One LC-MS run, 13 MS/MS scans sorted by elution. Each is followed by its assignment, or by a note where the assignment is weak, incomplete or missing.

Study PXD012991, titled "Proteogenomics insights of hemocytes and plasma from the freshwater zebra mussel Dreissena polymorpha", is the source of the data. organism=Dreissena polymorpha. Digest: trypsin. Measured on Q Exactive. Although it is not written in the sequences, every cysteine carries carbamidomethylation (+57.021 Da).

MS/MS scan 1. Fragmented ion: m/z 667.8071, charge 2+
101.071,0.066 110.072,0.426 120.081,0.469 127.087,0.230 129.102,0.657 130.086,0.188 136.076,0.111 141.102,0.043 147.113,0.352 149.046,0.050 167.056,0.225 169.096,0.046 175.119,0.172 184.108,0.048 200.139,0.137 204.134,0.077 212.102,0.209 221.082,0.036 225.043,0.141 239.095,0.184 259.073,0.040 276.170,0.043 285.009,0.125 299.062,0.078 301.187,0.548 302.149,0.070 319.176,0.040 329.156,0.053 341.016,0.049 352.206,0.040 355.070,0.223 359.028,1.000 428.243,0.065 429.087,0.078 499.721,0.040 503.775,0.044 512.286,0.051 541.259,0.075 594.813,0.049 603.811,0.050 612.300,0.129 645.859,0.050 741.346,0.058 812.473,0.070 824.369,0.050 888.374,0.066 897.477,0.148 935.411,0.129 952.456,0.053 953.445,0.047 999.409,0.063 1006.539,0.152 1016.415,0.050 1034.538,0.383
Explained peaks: no ion series assigned
Putative peptide: not identified

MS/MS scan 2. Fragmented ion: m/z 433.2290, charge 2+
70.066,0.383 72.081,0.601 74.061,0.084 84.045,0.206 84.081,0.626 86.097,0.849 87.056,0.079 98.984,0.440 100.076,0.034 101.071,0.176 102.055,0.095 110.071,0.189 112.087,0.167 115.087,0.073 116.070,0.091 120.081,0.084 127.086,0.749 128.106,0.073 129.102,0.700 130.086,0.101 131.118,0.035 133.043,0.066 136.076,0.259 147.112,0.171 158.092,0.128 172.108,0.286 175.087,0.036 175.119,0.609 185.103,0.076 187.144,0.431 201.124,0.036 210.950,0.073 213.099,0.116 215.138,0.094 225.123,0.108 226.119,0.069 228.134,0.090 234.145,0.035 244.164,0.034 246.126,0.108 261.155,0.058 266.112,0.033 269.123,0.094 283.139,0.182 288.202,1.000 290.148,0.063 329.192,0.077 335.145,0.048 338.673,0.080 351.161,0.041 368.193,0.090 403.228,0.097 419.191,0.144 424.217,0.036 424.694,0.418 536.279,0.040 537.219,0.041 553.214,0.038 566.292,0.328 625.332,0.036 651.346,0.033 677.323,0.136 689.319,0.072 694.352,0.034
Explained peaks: no ion series assigned
Putative peptide: no peptide assigned

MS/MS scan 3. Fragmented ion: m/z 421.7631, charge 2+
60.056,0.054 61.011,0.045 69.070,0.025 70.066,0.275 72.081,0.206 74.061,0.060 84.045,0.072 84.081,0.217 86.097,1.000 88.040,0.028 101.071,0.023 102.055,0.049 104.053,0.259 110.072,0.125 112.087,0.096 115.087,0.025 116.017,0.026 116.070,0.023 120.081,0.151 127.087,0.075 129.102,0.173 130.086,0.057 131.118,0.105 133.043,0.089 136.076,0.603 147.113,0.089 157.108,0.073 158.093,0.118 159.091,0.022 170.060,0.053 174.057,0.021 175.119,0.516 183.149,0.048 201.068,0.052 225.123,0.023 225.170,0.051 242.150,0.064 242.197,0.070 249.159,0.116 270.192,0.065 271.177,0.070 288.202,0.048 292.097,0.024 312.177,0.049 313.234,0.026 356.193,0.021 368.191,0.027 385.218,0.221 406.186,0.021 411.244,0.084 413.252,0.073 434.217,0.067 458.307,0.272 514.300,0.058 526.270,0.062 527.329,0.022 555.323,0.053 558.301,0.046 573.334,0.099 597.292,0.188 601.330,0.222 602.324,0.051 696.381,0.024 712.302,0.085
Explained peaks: 175.119 is y1; 288.202 is y2; 458.307 is y4; 573.334 is y5; 270.192 is b2; 385.218 is b3; 555.323 is b5; 157.108 is y1-H2O; 158.093 is y1-NH3; 271.177 is y2-NH3; 368.191 is b3-NH3; 242.197 is a2; 527.329 is a5; 413.252 is prec-NH3++; 86.097 is immonium L/I; 88.040 is immonium D; 112.087 is immonium R-NH3
Putative peptide: IRDGILR [toss-up, 45%]; alternatively other [toss-up, 55%]

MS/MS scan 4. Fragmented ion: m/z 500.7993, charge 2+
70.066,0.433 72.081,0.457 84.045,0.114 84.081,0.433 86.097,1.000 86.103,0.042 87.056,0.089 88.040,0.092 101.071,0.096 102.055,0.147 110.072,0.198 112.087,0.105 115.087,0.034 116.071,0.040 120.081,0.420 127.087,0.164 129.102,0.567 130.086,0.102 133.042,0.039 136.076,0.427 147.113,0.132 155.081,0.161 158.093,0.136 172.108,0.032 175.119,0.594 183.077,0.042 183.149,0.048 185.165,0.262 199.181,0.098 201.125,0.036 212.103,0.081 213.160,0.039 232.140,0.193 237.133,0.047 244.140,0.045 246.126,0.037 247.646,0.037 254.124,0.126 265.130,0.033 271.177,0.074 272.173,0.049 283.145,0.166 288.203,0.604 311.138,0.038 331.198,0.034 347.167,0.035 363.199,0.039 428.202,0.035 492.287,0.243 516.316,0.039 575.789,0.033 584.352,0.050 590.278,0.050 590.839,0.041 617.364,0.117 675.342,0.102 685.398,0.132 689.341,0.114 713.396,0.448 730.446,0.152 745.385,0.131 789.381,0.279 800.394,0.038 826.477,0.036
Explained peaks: 175.119 is y1; 288.203 is y2; 516.316 is y4; 617.364 is y5; 730.446 is y6; 584.352 is b5; 713.396 is b6; 826.477 is b7; 158.093 is y1-NH3; 271.177 is y2-NH3; 254.124 is b2-NH3; 87.056 is a1; 685.398 is a6; 492.287 is prec-NH3++; 201.125 is internal-TV; 72.081 is immonium V; 84.045 is immonium E-H2O; 86.097 is immonium L/I; 102.055 is immonium E; 112.087 is immonium R-NH3
Putative peptide: NRLTVELR [very likely, 90%]

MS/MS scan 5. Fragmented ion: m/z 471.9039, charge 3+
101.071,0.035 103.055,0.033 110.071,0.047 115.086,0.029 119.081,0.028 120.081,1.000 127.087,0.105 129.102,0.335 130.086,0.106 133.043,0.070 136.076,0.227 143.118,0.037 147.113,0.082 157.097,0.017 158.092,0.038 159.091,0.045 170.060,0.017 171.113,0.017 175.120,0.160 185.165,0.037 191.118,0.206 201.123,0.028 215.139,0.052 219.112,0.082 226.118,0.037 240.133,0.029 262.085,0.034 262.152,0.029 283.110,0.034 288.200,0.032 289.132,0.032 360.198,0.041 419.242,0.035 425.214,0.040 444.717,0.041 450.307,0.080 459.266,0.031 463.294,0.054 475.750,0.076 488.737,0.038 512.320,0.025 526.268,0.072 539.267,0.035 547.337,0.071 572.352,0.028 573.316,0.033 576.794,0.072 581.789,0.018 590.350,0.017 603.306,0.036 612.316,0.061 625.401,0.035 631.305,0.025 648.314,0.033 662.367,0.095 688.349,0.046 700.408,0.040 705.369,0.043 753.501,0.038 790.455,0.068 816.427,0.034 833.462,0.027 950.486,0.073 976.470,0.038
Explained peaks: no ion series assigned
Putative peptide: no peptide assigned

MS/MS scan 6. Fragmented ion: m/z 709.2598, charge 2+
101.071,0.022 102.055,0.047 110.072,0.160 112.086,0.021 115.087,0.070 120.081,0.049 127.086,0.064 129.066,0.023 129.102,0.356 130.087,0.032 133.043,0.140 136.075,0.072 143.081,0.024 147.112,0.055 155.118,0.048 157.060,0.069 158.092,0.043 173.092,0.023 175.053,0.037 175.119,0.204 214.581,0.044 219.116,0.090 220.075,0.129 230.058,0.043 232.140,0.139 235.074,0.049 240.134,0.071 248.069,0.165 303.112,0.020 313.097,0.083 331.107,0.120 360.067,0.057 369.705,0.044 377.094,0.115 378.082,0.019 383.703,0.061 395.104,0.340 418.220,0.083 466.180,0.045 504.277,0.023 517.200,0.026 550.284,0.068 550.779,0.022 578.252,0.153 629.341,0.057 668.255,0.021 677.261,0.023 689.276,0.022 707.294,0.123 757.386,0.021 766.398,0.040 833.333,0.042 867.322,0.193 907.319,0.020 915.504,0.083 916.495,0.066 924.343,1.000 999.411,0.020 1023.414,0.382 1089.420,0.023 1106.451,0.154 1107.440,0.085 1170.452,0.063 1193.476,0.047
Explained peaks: no ion series assigned
Putative peptide: unidentified

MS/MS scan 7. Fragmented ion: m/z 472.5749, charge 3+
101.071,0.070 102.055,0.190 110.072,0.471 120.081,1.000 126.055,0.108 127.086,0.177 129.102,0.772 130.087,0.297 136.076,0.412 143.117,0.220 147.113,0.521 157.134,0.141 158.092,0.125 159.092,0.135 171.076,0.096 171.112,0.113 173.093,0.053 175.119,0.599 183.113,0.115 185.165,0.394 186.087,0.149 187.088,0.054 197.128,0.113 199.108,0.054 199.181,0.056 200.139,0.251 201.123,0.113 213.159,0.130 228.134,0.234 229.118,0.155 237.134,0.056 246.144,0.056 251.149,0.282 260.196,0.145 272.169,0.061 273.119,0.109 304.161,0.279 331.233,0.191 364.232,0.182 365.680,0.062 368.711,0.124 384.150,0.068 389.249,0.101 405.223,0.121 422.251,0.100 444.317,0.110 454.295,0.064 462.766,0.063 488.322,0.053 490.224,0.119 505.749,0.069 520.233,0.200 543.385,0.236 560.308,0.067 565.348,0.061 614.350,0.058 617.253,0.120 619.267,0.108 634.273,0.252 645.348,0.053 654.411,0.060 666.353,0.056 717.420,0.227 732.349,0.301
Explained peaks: no ion series assigned
Putative peptide: no reliable match

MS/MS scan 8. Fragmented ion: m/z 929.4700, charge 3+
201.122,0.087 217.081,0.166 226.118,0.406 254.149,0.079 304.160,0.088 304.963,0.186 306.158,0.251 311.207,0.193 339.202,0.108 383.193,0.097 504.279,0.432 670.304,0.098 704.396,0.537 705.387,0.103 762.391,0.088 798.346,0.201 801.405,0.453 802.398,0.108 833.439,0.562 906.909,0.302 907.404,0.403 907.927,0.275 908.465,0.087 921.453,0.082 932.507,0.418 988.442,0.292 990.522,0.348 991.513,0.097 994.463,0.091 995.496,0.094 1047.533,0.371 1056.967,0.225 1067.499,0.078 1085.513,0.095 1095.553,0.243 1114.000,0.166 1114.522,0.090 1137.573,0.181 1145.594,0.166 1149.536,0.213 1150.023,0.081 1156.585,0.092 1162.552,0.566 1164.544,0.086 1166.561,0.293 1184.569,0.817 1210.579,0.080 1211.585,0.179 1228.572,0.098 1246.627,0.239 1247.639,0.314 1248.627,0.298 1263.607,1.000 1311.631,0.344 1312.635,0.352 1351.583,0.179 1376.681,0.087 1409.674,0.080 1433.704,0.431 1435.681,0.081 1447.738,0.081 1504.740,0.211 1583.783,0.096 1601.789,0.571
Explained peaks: no ion series assigned
Putative peptide: no peptide assigned

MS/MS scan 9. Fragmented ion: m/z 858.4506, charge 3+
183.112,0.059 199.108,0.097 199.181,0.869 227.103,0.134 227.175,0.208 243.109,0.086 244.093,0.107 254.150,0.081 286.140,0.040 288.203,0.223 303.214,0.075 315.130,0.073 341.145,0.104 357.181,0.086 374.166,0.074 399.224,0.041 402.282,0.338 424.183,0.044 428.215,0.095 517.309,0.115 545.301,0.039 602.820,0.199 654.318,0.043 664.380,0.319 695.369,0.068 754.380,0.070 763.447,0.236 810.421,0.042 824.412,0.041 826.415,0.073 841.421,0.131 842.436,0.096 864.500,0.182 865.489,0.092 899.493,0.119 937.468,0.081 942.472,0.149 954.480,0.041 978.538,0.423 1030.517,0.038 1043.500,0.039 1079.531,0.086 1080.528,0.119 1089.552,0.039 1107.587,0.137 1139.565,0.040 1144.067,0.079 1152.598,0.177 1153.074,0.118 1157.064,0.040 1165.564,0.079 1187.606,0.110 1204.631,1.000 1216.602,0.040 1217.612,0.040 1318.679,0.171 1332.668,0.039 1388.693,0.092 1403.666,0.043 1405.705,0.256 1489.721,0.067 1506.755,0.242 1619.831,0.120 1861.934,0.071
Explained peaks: no ion series assigned
Putative peptide: none found

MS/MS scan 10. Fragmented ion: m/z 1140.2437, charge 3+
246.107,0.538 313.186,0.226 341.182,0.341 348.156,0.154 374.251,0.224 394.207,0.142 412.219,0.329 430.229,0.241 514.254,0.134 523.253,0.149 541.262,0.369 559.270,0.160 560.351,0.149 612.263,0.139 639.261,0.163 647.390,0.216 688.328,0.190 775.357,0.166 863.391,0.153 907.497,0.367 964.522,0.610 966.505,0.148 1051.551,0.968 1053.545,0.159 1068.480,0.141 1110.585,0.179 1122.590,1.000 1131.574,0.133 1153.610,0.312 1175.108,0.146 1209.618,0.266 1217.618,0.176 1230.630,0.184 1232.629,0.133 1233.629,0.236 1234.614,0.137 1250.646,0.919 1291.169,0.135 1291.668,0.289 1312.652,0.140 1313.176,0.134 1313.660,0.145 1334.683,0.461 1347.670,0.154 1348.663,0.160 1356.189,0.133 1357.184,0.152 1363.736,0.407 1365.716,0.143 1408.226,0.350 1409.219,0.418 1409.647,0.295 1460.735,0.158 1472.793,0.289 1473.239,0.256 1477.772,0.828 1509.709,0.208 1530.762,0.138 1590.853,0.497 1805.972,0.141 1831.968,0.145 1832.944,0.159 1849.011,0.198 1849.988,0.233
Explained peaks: no ion series assigned
Putative peptide: no confident match

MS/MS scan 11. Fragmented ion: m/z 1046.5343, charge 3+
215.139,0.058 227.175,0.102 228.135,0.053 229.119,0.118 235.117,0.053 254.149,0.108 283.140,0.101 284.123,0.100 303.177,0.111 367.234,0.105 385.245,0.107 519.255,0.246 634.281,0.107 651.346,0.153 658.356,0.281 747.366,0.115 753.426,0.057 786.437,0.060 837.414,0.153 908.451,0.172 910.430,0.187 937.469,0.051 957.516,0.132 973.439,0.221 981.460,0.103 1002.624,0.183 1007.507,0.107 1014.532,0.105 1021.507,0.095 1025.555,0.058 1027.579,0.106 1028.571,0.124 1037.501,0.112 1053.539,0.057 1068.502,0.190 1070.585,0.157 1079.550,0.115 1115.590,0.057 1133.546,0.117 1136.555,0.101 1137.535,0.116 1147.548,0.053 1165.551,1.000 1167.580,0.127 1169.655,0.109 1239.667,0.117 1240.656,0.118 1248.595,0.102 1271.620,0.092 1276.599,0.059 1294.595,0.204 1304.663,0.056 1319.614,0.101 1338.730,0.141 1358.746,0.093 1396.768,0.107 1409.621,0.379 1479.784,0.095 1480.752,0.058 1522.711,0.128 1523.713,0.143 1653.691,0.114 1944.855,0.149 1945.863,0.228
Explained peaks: no ion series assigned
Putative peptide: no confident match

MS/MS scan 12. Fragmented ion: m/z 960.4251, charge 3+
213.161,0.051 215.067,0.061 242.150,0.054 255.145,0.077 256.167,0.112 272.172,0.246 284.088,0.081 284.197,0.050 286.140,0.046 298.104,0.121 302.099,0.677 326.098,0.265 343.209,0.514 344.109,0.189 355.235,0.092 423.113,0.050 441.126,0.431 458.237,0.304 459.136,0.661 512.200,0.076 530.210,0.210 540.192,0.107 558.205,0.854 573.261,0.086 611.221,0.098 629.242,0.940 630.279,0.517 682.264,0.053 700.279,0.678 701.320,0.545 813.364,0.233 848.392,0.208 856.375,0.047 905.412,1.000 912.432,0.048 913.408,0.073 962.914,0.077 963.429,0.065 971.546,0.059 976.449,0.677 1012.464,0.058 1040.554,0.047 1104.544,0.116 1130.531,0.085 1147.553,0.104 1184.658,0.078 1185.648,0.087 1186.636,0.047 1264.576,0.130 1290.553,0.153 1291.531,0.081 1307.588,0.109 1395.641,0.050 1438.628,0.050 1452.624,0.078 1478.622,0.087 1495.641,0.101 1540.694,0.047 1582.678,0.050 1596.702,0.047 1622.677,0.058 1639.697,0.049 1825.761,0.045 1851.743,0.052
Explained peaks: no ion series assigned
Putative peptide: unassigned

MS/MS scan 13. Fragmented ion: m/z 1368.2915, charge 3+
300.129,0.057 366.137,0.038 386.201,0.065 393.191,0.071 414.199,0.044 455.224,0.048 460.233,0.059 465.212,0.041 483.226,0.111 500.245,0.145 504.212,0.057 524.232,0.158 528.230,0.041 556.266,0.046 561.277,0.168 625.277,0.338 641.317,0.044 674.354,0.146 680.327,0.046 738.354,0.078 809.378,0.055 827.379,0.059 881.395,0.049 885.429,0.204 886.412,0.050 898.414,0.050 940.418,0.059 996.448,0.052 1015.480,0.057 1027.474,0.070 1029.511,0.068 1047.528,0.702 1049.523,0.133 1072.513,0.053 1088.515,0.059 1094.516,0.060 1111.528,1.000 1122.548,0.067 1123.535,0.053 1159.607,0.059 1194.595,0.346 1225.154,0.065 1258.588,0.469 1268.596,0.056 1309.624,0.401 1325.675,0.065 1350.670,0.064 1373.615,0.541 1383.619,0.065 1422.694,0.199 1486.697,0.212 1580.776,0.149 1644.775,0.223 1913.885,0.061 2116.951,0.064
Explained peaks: no ion series assigned
Putative peptide: unassigned